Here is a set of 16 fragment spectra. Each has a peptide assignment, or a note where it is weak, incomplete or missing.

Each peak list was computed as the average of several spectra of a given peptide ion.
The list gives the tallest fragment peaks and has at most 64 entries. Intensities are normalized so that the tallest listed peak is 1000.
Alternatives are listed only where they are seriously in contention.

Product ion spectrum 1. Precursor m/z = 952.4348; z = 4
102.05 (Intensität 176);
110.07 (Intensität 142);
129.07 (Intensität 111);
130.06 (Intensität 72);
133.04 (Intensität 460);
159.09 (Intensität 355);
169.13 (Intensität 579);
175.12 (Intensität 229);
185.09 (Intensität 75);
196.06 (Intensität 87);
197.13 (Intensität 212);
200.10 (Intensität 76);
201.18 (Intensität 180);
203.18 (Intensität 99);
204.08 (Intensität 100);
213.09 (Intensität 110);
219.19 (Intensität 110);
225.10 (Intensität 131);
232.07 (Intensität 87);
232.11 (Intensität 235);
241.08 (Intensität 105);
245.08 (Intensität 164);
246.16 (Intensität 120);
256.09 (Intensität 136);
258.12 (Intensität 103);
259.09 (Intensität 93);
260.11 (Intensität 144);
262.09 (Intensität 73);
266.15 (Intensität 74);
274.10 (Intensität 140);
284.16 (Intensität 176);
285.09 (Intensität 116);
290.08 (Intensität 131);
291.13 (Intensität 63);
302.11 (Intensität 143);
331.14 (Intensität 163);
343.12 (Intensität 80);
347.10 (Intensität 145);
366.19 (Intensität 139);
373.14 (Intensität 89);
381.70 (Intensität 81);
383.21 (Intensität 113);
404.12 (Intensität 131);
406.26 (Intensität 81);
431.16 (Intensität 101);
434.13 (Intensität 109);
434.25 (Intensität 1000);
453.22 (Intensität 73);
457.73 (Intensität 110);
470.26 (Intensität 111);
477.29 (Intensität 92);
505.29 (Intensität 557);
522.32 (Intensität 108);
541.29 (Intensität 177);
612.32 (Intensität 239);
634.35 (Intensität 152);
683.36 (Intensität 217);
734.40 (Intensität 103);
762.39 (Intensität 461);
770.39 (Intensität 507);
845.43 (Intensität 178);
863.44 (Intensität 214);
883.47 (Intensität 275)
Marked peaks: y1 = 175.12, y2 = 246.16, y3 = 383.21, y5 = 541.29, y6 = 612.32, y7 = 683.36, y8 = 770.39, y9 = 883.47, b1 = 434.25, b2 = 505.29, b4 = 762.39, b5 = 863.44, y3-NH3 = 366.19, y4-NH3 = 453.22, b5-H2O = 845.43, a1 = 406.26, a2 = 477.29, a4 = 734.40, internal-AG = 129.07, internal-PV-CO = 169.13, internal-DP-CO = 185.09, internal-PV = 197.13, internal-AQ = 200.10, internal-C[Carbamidomethyl]A-CO = 204.08, internal-DP = 213.09, internal-SH = 225.10, internal-C[Carbamidomethyl]A = 232.07, internal-C[Carbamidomethyl]V-CO = 232.11, internal-EE-H2O = 241.08, internal-DE = 245.08, internal-SGE-H2O = 256.09, internal-AW = 258.12, internal-EE = 259.09, internal-C[Carbamidomethyl]V = 260.11, internal-TC[Carbamidomethyl] = 262.09, internal-PVS-H2O = 266.15, internal-SGE = 274.10, internal-PVS = 284.16, internal-EC[Carbamidomethyl] = 290.08, internal-WD = 302.11, internal-C[Carbamidomethyl]VA = 331.14, internal-GEC[Carbamidomethyl] = 347.10, internal-AWD = 373.14, internal-C[Carbamidomethyl]AGD = 404.12, internal-WDE = 431.16, internal-SGEC[Carbamidomethyl] = 434.13, immonium E = 102.05, immonium H = 110.07, immonium C(cam) = 133.04, immonium W = 159.09
Candidate peptides:
1. [iTRAQ8plex]-EAQETC[Carbamidomethyl]AGDPVSGEC[Carbamidomethyl]VAAWDEVEELSAAASHAR - strong, 90%

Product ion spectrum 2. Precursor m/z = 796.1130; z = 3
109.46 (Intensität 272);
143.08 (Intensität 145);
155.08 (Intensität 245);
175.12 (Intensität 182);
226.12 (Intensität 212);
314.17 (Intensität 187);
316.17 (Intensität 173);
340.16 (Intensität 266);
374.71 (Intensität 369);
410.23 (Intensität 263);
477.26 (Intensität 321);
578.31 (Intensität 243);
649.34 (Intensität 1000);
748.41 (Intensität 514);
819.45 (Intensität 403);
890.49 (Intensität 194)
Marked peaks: y1 = 175.12, b2 = 477.26, b3 = 578.31, b4 = 649.34, b5 = 748.41, b6 = 819.45, b7 = 890.49, internal-AA = 143.08, internal-PG = 155.08, internal-PGA = 226.12, internal-IAE = 314.17, internal-PGAN = 340.16
Candidate peptides:
1. [iTRAQ8plex]-GDTAVAAAATPGANIAELIISR - strong, 90%

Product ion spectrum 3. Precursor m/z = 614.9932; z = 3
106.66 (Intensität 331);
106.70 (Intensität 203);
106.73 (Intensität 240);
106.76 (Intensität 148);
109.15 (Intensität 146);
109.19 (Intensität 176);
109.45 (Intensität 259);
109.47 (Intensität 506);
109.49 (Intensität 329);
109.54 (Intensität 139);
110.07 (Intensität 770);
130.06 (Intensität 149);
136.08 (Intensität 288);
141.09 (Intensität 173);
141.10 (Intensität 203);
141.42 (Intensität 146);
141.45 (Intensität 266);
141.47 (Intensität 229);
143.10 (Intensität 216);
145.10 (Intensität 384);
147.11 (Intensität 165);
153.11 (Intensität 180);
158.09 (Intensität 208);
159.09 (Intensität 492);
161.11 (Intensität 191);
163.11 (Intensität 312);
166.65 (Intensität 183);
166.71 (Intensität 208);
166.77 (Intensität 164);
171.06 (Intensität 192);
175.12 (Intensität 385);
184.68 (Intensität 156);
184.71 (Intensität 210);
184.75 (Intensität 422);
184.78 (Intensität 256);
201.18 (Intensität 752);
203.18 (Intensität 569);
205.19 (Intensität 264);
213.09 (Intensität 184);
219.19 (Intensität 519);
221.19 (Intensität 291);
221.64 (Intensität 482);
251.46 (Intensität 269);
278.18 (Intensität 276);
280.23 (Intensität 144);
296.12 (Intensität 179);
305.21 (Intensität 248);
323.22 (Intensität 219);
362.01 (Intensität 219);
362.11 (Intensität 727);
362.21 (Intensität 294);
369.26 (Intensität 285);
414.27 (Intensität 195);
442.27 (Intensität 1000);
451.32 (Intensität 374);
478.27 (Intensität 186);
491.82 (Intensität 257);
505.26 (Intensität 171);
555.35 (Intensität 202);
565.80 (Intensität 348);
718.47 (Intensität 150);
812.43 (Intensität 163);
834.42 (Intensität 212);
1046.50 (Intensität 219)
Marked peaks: y1 = 175.12, y4 = 505.26, y7 = 834.42, y9 = 1046.50, b1 = 442.27, b1 2+ = 221.64, b2 = 555.35, b2 2+ = 278.18, y1-NH3 = 158.09, a1 = 414.27, immonium H = 110.07, immonium W = 159.09, cleaved tag = 305.21
Candidate peptides:
1. [iTRAQ8plex]-HLLEPDTVEWSGR - moderate, 65%
2. [iTRAQ8plex]-HLLEPDTVQ[Deamidated]W[Oxidation]AGR - very weak, 5%
More than one peptide fits the precursor and some of the fragments.

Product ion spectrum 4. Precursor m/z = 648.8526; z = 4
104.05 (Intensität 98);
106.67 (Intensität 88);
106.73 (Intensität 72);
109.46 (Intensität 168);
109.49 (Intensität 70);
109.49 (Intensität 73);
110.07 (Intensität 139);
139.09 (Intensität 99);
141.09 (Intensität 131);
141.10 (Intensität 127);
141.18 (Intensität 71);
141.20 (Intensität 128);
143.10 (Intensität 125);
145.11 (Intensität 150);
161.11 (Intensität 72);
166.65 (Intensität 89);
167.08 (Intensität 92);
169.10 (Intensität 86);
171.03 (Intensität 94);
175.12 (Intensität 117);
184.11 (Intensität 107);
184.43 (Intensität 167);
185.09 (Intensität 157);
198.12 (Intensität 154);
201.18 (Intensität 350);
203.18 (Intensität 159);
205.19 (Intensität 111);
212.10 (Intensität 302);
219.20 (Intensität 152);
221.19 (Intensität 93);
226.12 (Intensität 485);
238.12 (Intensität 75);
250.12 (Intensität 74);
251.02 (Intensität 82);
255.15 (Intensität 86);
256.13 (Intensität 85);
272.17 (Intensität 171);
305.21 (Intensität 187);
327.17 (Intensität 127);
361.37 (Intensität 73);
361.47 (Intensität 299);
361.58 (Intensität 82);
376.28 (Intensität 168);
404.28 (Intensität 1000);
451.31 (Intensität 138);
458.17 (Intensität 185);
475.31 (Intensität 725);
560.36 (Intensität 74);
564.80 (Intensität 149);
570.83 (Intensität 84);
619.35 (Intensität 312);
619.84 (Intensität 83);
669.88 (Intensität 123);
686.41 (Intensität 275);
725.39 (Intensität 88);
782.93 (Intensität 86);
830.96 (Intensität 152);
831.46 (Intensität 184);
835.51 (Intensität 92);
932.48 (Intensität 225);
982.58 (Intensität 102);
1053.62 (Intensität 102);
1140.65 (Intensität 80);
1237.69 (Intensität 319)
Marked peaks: y1 = 175.12, y2 = 272.17, y4 = 835.51, y5 = 982.58, y6 = 1053.62, y7 = 1140.65, y7 2+ = 570.83, y8 = 1237.69, y8 2+ = 619.35, y9 2+ = 669.88, y12 2+ = 830.96, b1 = 404.28, b2 = 475.31, b4 = 686.41, b6 = 932.48, y2-NH3 = 255.15, y10-NH3 2+ = 725.39, a1 = 376.28, internal-AP-CO = 141.10, internal-PS-H2O = 167.08, internal-AP = 169.10, internal-PN-CO = 184.11, internal-PS = 185.09, internal-PQ-CO = 198.12, internal-PN = 212.10, internal-PQ = 226.12, internal-PSA-H2O = 238.12, internal-PSA = 256.13, internal-PQT = 327.17, internal-PNMD = 458.17, immonium M = 104.05, cleaved tag = 305.21, y8 2+ iso1 = 619.84, y12 2+ iso1 = 831.46
Candidate peptides:
1. [iTRAQ8plex]-VAPNMDPPQTPSAFMK[iTRAQ8plex]PR - very strong, 99%

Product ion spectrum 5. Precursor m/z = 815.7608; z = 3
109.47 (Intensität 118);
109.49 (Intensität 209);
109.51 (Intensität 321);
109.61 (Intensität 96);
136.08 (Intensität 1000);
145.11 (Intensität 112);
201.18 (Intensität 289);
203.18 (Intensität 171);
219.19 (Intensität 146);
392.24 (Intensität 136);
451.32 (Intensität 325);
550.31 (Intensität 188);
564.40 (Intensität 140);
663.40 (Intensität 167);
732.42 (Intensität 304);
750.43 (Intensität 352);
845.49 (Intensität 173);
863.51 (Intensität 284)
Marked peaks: y1 = 451.32, y2 = 564.40, b1 = 392.24, b3 = 550.31, b4 = 663.40, b5 = 750.43, b6 = 863.51, b5-H2O = 732.42, b6-H2O = 845.49, immonium Y = 136.08
Candidate peptides:
1. [iTRAQ8plex]-STGISLYYEMTDESLK[iTRAQ8plex] - strong, 90%

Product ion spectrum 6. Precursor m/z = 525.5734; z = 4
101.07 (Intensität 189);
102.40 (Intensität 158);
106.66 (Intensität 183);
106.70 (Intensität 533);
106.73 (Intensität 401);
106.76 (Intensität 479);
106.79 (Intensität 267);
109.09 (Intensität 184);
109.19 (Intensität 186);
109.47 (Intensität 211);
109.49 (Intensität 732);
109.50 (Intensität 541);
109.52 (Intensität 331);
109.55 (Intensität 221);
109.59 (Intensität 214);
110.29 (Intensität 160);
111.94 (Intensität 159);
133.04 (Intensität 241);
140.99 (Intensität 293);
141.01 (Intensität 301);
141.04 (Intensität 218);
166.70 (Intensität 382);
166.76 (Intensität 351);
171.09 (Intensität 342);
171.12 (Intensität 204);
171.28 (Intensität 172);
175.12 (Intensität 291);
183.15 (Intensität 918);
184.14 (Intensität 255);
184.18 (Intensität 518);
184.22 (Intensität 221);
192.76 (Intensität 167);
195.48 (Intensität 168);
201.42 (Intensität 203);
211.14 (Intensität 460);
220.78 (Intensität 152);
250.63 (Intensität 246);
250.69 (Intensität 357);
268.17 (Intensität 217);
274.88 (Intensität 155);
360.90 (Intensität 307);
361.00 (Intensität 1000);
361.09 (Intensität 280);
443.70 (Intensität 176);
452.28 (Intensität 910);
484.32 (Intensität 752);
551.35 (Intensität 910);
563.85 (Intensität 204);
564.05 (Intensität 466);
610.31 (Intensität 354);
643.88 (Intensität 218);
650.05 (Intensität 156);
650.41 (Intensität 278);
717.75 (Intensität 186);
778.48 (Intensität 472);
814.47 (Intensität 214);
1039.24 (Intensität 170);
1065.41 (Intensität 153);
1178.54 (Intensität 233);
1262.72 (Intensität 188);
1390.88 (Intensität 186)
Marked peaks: y1 = 175.12, y4 = 484.32, y7 = 814.47, b1 = 452.28, b2 = 551.35, b3 = 650.41, b4 = 778.48, immonium Q = 101.07, immonium C(cam) = 133.04
Candidate peptides:
1. [iTRAQ8plex]-FVVQLLAPLGC[Carbamidomethyl]LPIVR - strong, 90%

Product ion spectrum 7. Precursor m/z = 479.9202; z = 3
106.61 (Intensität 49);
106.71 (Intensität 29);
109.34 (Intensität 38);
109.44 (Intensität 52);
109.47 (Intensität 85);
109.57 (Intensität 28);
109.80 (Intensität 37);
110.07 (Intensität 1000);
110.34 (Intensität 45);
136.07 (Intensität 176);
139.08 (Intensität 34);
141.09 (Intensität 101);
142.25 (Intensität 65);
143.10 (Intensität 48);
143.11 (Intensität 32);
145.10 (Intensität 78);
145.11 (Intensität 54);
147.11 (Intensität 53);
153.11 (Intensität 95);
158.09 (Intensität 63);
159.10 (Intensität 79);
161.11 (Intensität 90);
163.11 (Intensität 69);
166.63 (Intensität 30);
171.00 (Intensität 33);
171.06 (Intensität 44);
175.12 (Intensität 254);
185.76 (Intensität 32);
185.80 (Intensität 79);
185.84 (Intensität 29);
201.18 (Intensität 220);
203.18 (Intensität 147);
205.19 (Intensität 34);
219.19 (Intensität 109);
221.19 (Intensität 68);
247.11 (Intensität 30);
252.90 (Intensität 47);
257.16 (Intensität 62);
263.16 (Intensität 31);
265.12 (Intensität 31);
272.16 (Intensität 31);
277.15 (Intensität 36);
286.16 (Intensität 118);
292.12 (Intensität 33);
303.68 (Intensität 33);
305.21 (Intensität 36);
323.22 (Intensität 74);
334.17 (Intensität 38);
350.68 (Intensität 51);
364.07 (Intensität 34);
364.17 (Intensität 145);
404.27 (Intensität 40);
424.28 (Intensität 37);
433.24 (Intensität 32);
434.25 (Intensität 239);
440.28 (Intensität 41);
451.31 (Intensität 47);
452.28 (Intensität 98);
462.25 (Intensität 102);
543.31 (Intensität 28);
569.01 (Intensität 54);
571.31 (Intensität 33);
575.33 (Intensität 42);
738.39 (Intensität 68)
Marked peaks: y1 = 175.12, y4 = 462.25, y5 = 575.33, y6 = 738.39, b1 = 434.25, b2 = 571.31, b2 2+ = 286.16, b3 2+ = 350.68, y1-NH3 = 158.09, y2-NH3 = 257.16, b2-H2O 2+ = 277.15, a2 = 543.31, internal-YIG = 334.17, immonium H = 110.07, immonium Y = 136.07, cleaved tag = 305.21
Candidate peptides:
1. [iTRAQ8plex]-EHEYIGMVR - very strong, 99%

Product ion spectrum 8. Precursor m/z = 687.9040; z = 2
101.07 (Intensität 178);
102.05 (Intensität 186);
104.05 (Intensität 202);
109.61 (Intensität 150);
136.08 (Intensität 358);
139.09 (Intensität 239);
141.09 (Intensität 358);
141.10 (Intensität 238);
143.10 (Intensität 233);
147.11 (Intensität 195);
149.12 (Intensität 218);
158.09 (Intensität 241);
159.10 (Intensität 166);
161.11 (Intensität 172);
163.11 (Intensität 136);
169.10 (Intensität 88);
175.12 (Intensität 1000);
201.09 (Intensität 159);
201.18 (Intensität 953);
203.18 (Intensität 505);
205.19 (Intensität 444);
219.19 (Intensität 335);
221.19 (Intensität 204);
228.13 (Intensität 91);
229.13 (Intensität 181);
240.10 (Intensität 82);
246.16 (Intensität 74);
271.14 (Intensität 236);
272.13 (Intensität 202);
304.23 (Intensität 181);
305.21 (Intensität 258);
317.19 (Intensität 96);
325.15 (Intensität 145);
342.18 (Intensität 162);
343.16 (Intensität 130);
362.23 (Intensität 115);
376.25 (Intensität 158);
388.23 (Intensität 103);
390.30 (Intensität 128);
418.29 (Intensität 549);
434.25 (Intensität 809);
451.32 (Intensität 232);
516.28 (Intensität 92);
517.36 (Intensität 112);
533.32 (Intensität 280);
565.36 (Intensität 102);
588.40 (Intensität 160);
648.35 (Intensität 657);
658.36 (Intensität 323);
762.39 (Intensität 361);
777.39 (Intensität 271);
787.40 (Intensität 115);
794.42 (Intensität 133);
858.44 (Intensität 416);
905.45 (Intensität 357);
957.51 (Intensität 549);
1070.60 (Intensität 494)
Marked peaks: y1 = 175.12, y2 = 246.16, y3 = 317.19, y4 = 388.23, y5 = 516.28, y7 = 658.36, y8 = 787.40, y9 = 858.44, y10 = 957.51, b1 = 418.29, b2 = 517.36, b3 = 588.40, y1-NH3 = 158.09, y2-NH3 = 229.13, a1 = 390.30, internal-AAQ = 271.14, internal-AEA = 272.13, internal-AAQA = 342.18, internal-AEAA = 343.16, immonium Q = 101.07, immonium E = 102.05, cleaved tag = 305.21
Candidate peptides:
1. [iTRAQ8plex]-IVAEAAQAAAR - very strong, 99%

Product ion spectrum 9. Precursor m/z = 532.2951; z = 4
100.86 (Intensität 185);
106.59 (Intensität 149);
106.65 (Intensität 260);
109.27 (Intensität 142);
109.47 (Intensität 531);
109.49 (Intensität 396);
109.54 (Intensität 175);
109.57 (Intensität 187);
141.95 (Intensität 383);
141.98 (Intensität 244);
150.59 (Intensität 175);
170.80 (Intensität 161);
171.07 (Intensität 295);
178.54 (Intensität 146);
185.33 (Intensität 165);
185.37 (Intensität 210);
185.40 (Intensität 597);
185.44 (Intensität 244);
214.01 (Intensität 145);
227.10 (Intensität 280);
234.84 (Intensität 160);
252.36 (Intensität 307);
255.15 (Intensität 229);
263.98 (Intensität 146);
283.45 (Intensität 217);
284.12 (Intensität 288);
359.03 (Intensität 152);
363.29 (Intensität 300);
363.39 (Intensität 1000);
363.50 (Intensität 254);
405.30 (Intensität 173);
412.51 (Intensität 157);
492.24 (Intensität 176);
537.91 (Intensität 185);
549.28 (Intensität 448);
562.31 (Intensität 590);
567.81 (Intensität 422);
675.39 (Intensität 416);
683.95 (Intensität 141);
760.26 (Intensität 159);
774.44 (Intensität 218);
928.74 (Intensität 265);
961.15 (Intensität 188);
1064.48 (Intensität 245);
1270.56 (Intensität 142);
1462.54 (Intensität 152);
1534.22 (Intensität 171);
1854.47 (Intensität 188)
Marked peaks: y4 = 492.24, y5 = 549.28, b3 = 562.31, b4 = 675.39, b5 = 774.44, y2-NH3 = 255.15
Candidate peptides:
1. [iTRAQ8plex]-GAELVLFPEGFIGGYPR - strong, 90%

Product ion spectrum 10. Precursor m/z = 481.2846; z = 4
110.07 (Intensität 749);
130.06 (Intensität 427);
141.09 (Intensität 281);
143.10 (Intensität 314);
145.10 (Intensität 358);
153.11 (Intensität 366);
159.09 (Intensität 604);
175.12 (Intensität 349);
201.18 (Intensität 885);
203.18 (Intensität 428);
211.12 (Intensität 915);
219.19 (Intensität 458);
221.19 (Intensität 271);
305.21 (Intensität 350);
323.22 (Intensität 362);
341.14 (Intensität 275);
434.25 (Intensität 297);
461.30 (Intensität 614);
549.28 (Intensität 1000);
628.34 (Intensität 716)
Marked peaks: y1 = 175.12, y5 = 628.34, b1 = 434.25, b2 = 549.28, internal-PEN = 341.14, cleaved tag = 305.21
Candidate peptides:
1. [iTRAQ8plex]-EDLLSK[iTRAQ8plex]PENIR - strong, 90%

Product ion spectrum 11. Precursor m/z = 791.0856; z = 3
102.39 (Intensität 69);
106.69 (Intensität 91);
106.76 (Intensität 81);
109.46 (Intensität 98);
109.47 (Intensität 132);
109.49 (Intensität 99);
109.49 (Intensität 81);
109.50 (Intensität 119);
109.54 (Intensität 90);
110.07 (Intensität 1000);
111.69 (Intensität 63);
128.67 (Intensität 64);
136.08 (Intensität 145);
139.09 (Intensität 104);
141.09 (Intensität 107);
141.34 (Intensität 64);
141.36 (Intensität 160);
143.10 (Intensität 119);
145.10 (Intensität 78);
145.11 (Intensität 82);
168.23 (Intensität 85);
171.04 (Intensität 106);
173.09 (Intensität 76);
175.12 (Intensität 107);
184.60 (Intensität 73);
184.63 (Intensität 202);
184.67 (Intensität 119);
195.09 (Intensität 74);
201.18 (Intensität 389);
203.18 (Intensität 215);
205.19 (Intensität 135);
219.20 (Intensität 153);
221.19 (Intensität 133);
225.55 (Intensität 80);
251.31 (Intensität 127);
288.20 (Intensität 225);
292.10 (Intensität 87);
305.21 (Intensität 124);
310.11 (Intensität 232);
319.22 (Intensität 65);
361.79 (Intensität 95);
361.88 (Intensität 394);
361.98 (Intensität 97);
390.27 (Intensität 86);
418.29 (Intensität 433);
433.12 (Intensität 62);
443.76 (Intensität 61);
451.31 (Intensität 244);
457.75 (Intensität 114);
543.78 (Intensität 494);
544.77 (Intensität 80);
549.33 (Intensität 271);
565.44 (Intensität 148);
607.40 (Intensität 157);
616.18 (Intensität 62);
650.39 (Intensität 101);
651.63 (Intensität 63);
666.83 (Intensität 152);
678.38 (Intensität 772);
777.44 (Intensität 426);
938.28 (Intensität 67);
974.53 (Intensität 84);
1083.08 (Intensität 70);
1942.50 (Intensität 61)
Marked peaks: y1 = 451.31, y3 = 607.40, b1 = 418.29, b2 = 549.33, b3 = 678.38, b4 = 777.44, b5 2+ = 457.75, b7 2+ = 543.78, b9-H2O 2+ = 666.83, a3 = 650.39, internal-TA = 173.09, internal-HG = 195.09, internal-HGD = 310.11, immonium H = 110.07, immonium Y = 136.08, cleaved tag = 305.21
Candidate peptides:
1. [iTRAQ8plex]-LMEVHGDYTAEDVGVK[iTRAQ8plex] - very strong, 99%

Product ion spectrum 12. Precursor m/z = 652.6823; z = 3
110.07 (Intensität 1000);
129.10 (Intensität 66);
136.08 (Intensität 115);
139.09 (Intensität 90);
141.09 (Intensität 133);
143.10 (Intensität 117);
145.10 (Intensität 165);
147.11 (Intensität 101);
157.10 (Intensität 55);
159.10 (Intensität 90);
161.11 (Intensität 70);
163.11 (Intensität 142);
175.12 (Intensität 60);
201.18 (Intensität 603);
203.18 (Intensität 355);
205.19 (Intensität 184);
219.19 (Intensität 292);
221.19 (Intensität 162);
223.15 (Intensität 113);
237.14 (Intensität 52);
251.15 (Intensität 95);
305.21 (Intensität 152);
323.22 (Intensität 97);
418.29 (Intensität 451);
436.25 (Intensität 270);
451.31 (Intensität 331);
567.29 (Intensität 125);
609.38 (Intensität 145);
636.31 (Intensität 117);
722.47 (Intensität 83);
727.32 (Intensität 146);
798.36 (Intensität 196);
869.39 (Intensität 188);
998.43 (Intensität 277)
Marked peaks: y1 = 451.31, y3 = 609.38, y4 = 722.47, b1 = 436.25, b2 = 567.29, b3 = 727.32, b4 = 798.36, b5 = 869.39, b6 = 998.43, internal-HL-CO = 223.15, internal-VH = 237.14, internal-HL = 251.15, immonium H = 110.07, cleaved tag = 305.21
Candidate peptides:
1. [iTRAQ8plex]-MMC[Carbamidomethyl]AAEVHLGTK[iTRAQ8plex] - very strong, 99%

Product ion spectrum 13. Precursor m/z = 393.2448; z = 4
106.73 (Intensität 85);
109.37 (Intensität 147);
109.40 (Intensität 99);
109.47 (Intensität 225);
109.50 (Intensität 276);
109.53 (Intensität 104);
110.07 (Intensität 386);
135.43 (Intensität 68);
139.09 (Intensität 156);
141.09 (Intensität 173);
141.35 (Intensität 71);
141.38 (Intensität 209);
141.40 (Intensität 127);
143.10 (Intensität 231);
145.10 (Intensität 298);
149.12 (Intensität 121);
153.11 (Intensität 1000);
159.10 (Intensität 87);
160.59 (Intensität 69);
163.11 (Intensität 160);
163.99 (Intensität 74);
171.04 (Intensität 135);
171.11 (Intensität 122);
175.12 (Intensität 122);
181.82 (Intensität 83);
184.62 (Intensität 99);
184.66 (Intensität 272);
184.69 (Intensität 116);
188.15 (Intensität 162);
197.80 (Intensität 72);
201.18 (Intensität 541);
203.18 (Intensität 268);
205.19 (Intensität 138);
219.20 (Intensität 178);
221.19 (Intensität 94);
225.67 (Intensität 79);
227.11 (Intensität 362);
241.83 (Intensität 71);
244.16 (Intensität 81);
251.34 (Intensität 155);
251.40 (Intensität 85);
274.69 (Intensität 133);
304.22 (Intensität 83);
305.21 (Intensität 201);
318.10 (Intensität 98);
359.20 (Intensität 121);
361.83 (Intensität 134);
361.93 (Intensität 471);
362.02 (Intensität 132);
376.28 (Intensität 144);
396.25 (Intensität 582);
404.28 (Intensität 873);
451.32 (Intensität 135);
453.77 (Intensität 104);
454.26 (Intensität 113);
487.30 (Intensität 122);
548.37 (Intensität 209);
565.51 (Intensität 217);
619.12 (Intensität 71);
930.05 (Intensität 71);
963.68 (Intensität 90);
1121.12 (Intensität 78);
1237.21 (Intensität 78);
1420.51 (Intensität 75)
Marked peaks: y1 = 451.32, y2 = 548.37, y2 2+ = 274.69, y4 2+ = 396.25, y5 2+ = 453.77, b1 = 404.28, a1 = 376.28, cleaved tag = 305.21, y5 2+ iso1 = 454.26
Candidate peptides:
1. [iTRAQ8plex]-VLFDSRPK[iTRAQ8plex] - very strong, 99%

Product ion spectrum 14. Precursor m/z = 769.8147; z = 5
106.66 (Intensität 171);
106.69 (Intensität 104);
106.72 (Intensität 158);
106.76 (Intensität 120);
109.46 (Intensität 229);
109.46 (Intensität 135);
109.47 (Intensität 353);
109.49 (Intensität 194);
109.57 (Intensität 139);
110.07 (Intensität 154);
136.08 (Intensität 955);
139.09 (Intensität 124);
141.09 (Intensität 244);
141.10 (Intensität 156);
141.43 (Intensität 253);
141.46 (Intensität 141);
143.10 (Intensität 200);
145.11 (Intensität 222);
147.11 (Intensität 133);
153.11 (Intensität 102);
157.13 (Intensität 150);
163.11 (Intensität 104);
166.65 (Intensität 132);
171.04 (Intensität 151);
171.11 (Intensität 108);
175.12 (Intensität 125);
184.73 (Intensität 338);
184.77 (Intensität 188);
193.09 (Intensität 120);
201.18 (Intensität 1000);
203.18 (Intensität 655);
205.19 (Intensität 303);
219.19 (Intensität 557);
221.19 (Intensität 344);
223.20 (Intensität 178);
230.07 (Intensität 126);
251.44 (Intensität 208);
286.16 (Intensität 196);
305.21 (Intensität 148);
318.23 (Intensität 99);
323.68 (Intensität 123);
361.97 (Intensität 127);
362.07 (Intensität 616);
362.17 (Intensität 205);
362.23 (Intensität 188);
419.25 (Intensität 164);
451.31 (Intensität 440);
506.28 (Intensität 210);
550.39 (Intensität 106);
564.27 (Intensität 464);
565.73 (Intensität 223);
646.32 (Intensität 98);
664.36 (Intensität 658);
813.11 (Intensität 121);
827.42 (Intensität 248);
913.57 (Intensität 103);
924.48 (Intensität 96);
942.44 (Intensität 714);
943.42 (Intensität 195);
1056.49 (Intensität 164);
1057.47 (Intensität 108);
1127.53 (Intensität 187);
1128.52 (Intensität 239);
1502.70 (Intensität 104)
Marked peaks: y1 = 451.31, y2 = 550.39, b1 = 362.23, b2 = 419.25, b3 = 506.28, b5 = 664.36, b6 = 827.42, b7 = 942.44, b8 = 1056.49, b9 = 1127.53, b5-H2O = 646.32, immonium Y = 136.08, cleaved tag = 305.21, b9 iso1 = 1128.52
Candidate peptides:
1. [iTRAQ8plex]-GGSTGYDNAVALPAGGRGDEEELVK[iTRAQ8plex]ENVK[iTRAQ8plex] - strong, 90%

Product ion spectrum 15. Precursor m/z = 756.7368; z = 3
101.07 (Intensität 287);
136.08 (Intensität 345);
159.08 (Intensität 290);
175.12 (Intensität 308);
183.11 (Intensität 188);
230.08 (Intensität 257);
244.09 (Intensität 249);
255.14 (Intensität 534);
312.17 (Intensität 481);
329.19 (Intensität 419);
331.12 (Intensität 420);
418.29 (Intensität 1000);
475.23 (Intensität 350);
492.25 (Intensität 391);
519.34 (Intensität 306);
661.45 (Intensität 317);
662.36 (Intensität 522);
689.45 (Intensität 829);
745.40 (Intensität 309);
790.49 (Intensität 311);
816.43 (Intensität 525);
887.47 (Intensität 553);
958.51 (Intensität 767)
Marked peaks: y1 = 175.12, y3 = 329.19, y4 = 492.25, y6 = 662.36, b1 = 418.29, b2 = 519.34, b4 = 689.45, b5 = 790.49, y2-NH3 = 255.14, y3-NH3 = 312.17, y4-NH3 = 475.23, y7-CH4SO = 745.40, y8-CH4SO = 816.43, y9-CH4SO = 887.47, y10-CH4SO = 958.51, a4 = 661.45, internal-TG = 159.08, internal-GGD = 230.08, internal-DQ = 244.09, internal-TGGD = 331.12, immonium Q = 101.07, immonium Y = 136.08
Candidate peptides:
1. [iTRAQ8plex]-LTGITGGDQVAAAM[Oxidation]GIYGPR - strong, 90%

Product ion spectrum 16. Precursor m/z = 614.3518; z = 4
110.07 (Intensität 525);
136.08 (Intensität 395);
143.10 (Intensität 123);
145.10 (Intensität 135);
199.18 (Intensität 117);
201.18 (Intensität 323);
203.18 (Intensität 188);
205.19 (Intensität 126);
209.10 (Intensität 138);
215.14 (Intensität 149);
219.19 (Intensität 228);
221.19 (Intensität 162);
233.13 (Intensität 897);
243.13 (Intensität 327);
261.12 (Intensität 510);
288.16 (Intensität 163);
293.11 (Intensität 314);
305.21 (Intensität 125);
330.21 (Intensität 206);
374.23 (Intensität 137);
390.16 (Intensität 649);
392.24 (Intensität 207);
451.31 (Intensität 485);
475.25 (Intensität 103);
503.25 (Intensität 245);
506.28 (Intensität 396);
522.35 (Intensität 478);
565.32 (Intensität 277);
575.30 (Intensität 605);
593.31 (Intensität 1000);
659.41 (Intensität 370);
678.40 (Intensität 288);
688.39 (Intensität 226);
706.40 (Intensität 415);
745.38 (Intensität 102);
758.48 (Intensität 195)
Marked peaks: y1 = 451.31, y2 = 522.35, y3 = 659.41, y3 2+ = 330.21, y4 = 758.48, y15 3+ = 688.39, b1 = 392.24, b2 = 506.28, b3 = 593.31, b4 = 706.40, b3-H2O = 575.30, a3 = 565.32, a4 = 678.40, internal-HA = 209.10, internal-EL-CO = 215.14, internal-PY-CO = 233.13, internal-EL = 243.13, internal-PY = 261.12, internal-YE = 293.11, internal-PYE = 390.16, internal-PYEL = 503.25, internal-PYELLE = 745.38, immonium H = 110.07, immonium Y = 136.08, cleaved tag = 305.21
Candidate peptides:
1. [iTRAQ8plex]-SNSLFPYELLEVVHAK[iTRAQ8plex] - very strong, 99%

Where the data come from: The sample was prepared from Arabidopsis thaliana. Fragmentation: HCD.